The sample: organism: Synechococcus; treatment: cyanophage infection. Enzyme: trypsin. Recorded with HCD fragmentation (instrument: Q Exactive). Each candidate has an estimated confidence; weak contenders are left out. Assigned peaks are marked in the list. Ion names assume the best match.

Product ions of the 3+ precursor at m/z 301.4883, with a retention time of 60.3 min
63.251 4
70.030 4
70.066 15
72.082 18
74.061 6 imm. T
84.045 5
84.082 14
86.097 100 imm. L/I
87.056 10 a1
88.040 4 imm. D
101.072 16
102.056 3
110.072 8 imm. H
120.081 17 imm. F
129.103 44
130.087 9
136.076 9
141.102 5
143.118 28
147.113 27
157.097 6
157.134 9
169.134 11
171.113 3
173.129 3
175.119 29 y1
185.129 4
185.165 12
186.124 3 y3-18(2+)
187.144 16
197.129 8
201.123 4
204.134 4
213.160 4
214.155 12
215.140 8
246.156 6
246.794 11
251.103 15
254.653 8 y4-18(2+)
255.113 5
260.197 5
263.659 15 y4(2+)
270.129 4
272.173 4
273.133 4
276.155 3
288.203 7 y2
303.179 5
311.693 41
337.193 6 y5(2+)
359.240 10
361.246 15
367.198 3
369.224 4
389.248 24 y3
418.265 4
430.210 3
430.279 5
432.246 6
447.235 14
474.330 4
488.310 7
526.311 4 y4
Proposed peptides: {"NDFHTLR": "98%"}
PTMs: none; Error: +2.7 ppm; Explained intensity: 33%; Observed mass: 901.443 Da